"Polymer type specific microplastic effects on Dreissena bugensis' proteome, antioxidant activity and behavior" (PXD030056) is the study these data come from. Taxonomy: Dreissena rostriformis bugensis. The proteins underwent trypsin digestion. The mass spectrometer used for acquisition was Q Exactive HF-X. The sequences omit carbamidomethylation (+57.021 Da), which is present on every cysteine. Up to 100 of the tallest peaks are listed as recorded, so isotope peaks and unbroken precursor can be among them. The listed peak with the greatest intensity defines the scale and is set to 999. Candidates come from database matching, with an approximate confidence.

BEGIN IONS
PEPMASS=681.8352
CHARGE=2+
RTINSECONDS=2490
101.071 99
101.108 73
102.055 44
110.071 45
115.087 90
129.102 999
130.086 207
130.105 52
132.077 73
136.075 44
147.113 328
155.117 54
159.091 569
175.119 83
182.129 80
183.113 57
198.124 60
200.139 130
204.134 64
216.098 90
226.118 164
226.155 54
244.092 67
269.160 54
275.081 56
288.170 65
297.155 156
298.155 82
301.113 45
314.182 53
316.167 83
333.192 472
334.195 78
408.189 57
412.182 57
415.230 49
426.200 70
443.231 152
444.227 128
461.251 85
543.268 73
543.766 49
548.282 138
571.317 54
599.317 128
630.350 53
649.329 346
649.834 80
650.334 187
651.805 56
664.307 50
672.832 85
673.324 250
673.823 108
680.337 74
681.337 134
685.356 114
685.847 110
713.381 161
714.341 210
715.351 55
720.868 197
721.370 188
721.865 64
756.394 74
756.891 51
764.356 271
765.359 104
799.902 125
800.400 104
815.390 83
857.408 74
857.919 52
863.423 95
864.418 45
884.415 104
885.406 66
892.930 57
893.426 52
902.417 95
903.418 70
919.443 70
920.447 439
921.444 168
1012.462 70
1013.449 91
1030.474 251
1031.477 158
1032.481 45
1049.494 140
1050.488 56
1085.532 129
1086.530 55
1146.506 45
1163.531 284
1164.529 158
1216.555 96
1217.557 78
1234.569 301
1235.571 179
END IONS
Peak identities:
129.10  y1-H2O
159.09  imm(W)
333.19  y2
920.45  y8
649.33  y5
147.11  y1
1234.57  y11
1163.53  y10
764.36  y6
1030.47  b10
673.32  parent-NH3++
714.34  b7
130.09  y1-NH3
650.33  y5 M+1
1235.57  y11 M+1
921.44  y8 M+1
1164.53  y10 M+1
1031.48  b10 M+1
297.16  b3-NH3
1049.49  y9
548.28  y4
200.14  b2
444.23  y3-NH3
599.32  b6
673.82  parent-NH3++ M+1
765.36  y6 M+1
884.42  b9-H2O
101.07  imm(Q)
1216.56  b11
902.42  b9
863.42  y7
1013.45  b10-NH3
216.10  int SQ
672.83  parent-H2O++
461.25  y3
316.17  y2-NH3
815.39  b8
182.13  b2-H2O
1217.56  b11 M+1
334.20  y2 M+1
101.11  a1
426.20  b4-NH3
1012.46  b10-H2O
903.42  b9 M+1
244.09  int NE
183.11  b2-NH3
1050.49  y9 M+1
715.35  b7 M+1
571.32  a6
314.18  b3
130.11  y1-H2O M+1
301.11  int NEG
1032.48  b10 M+2
1146.51  y10-NH3
102.06  imm(E)
Sequences that fit:
1. KANEGVDTSQWK, probability 99%
PTMs: none; Chemical formula: C58H91N17O21; Intensity explained: 71%; Protein: Hyaluronan/mRNA-binding protein domain-containing protein (DPMN_092745, A0A9D4R0C1); Measured neutral mass: 1361.656 Da